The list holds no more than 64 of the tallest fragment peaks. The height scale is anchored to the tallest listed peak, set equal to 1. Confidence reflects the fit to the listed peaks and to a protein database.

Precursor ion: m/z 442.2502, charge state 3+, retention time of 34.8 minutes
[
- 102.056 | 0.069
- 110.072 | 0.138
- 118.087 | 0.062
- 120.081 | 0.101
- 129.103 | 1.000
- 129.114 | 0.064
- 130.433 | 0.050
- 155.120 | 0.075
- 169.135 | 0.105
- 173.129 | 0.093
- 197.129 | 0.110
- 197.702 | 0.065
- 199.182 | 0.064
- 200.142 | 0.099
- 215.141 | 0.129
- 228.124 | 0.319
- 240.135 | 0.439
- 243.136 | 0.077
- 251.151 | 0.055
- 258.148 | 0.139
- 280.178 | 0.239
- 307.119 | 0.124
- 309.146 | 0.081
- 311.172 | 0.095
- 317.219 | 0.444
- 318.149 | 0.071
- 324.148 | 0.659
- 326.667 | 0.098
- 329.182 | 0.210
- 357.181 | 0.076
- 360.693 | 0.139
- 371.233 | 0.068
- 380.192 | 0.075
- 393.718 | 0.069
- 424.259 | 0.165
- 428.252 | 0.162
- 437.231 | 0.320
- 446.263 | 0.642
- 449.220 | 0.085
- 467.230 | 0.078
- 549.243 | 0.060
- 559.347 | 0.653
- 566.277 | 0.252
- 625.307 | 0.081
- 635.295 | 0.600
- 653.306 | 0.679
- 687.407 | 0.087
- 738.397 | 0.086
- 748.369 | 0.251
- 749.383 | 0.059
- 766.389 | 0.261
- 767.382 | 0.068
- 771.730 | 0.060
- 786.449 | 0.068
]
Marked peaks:
102.056,imm. E
110.072,imm. H
118.087,y1
200.142,int. KA
215.141,int. LE-CO
240.135,int. EK-H2O
243.136,int. LE
251.151,int. HL
258.148,int. EK
280.178,y5^2+
311.172,int. EKA-H2O
317.219,y3
318.149,b5-H2O^2+
324.148,b2
329.182,int. EKA
371.233,y7-H2O^2+
380.192,int. HLE
428.252,y4-H2O
437.231,b3
446.263,y4
467.230,int. HLES
559.347,y5
566.277,b4
635.295,b5-H2O
653.306,b5
738.397,a6
766.389,b6
Candidate: WHLESILEKAV 0.99
Molecular formula: C62H97N15O17
Calculated monoisotopic mass: 1323.7187 Da
Precursor error: +7.6 ppm
Cleavages seen: 8 of 10
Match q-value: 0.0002
Taxon: Nitratidesulfovibrio vulgaris

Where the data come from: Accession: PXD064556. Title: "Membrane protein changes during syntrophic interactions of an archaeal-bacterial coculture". Species listed for the study: Nitratidesulfovibrio vulgaris str. Hildenborough and Methanococcus maripaludis S2. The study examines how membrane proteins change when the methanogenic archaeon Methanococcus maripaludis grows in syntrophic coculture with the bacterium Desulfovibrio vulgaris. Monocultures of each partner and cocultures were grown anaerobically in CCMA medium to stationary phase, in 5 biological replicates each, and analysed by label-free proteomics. Digested with trypsin. The measurements used Orbitrap Exploris 480 as the mass spectrometer and HCD for fragmentation.